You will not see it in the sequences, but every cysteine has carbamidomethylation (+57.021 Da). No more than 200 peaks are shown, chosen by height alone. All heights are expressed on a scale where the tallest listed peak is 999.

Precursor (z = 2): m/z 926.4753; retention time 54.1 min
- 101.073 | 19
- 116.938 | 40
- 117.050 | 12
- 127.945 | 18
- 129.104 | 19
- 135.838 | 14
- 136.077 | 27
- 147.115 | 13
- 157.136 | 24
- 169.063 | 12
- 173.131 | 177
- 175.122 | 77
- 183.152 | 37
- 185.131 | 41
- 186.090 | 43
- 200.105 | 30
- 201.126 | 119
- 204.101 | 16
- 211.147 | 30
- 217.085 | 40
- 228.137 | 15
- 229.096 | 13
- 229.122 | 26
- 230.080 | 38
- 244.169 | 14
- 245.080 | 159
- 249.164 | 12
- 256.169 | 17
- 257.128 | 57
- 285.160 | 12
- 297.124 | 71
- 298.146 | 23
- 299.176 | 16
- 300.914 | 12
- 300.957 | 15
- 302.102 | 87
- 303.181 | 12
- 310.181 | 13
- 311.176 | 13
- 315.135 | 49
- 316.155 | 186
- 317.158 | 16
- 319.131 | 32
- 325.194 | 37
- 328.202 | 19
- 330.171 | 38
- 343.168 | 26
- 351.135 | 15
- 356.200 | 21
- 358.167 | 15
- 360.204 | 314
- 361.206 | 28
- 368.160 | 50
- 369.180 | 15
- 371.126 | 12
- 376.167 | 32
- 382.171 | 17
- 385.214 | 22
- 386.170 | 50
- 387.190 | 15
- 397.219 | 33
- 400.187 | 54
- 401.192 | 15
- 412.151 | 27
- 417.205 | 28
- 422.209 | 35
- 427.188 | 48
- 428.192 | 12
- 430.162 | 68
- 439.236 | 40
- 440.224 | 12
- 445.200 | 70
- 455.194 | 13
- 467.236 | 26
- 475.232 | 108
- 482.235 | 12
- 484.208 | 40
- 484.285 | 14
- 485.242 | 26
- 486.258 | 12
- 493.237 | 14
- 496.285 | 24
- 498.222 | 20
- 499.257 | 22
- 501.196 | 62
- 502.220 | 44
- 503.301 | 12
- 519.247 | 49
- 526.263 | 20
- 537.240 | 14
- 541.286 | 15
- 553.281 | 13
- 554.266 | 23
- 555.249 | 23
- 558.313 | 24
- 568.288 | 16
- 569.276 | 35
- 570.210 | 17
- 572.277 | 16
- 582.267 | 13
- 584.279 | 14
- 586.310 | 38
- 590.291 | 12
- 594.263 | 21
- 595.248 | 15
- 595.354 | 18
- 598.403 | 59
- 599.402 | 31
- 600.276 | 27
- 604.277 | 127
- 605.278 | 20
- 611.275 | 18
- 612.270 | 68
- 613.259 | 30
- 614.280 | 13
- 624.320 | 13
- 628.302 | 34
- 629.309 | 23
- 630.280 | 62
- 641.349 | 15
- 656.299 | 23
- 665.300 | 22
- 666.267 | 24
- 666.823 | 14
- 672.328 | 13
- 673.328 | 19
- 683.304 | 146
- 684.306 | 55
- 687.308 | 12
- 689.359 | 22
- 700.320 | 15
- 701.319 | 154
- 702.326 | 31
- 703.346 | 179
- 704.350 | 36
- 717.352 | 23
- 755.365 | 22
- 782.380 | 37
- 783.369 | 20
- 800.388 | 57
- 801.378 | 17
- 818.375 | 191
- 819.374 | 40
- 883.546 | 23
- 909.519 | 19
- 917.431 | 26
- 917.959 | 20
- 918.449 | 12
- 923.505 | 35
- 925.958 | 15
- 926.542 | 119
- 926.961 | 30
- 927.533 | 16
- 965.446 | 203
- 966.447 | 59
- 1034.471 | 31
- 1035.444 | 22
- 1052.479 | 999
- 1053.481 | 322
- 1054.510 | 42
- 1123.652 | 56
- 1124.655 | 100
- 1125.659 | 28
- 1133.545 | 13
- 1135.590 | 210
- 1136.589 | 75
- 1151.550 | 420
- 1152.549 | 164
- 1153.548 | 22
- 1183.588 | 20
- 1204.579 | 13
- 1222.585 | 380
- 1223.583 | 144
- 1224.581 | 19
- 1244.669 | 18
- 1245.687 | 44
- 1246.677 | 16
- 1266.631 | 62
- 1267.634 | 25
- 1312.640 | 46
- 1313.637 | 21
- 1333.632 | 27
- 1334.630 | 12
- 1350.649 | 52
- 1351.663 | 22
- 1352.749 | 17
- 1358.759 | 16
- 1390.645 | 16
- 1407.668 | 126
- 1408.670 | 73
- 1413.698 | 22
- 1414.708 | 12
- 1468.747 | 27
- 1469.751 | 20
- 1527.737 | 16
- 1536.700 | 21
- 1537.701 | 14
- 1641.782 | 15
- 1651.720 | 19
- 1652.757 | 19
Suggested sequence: PLNNFMPDTGVINTYR
ID confidence: more likely than not
Neutral mass: 1850.936 Da
Annotated peaks: 136.08 (imm. Y), 175.12 (y1), 183.15 (a2), 211.15 (b2), 325.19 (b3), 422.21 (b4-NH3), 439.24 (b4), 553.28 (y4), 558.31 (a5), 569.28 (b5-NH3), 586.31 (b5), 700.32 (b6-NH3), 717.35 (b6), 755.37 (y13-H2O++), 917.96 (parent-NH3++), 923.51 (y8), 1135.59 (y10), 1136.59 (y10 13C), 1266.63 (y11), 1267.63 (y11 13C), 1413.70 (b13), 1414.71 (b13 13C), 1527.74 (y13), 1641.78 (y14)

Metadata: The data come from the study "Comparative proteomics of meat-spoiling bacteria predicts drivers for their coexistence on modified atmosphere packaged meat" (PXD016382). Conditions of this sample: material: bacterial cells; medium: meat simulation medium; time: exponential growth phase. Cleavage enzyme: trypsin. Fragmentation: HCD; instrument: Q Exactive HF-X.